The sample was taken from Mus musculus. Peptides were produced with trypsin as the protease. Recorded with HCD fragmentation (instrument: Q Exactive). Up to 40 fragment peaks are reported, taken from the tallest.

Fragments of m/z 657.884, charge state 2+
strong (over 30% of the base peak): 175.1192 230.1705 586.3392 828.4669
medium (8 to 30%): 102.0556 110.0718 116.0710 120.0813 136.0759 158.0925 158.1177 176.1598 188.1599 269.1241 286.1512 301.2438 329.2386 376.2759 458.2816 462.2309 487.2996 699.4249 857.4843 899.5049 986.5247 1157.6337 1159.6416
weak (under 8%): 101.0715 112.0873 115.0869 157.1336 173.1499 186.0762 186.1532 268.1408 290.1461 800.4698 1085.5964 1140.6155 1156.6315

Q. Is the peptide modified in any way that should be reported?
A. Yes, report a TMT 6/10/11-plex tag on the N-terminus.

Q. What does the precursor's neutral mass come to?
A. M = (m/z − 1.00728) × 2 = 1313.753 Da.

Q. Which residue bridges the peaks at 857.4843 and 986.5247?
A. That is a gap of 129.0404, so it matches glutamate (E) (residue mass 129.0426).

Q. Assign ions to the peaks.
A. 175.1192 [y1 +R], 487.2996 [y4 +ALQ], 857.4843 [y7 +QLE], 986.5247 [y8 +E], 329.2386 [b1 +[+229.1629]-V], 458.2816 [b2 +E], 586.3392 [b3 +Q], 699.4249 [b4 +L], 828.4669 [b5 +E], 899.5049 [b6 +A], 158.0925 [y1-NH3], 286.1512 [y2-NH3], 301.2438 [a1], 800.4698 [a5], 101.0715 [imm(Q)], 102.0556 [imm(E)], 112.0873 [imm(R-NH3)], 230.1705 [whole tag]

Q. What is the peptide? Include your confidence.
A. [+229.1629]-VEQLEALQR
Match probability: 99%